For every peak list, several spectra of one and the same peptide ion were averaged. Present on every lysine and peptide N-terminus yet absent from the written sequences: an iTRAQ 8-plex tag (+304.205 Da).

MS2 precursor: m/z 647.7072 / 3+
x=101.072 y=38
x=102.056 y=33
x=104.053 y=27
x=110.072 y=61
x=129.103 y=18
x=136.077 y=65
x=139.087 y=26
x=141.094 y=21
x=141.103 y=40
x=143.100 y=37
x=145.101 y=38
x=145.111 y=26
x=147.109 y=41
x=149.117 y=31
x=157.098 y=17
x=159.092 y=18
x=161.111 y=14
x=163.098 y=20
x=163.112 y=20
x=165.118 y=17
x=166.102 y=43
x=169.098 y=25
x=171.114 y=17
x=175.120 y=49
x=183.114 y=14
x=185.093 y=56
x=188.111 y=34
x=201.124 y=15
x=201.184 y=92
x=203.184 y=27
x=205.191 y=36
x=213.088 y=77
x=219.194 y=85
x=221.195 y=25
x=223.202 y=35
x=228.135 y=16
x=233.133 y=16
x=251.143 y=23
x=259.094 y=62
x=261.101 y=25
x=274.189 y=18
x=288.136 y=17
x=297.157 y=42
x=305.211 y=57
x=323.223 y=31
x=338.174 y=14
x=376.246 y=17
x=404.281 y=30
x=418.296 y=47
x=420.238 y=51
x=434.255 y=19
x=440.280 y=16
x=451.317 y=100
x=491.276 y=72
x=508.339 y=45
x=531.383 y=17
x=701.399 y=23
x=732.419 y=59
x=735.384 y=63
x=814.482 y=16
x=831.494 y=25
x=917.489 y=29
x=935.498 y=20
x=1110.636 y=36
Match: ADIAGVPAQINIAEVR
Chance of being right: 90%
Lower-ranked matches: none found
Molecular formula: C78[13C]7H145N24[15N]O26
Monoisotopic mass: 1940.0998 Da
Cleavages seen: 8 of 15
Order taken from the database: I3-G5, P7-Q9, N11-E14
What each peak is: {"101.072": "Imm-Q", "102.056": "Imm-E", "175.120": "y1", "274.189": "y2", "305.211": "whole tag", "376.246": "b1", "491.276": "b2", "701.399": "y6", "732.419": "b5", "814.482": "y7", "831.494": "b6", "1110.636": "y10"}

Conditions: The sample material stems from Escherichia coli. Fragmentation used: HCD.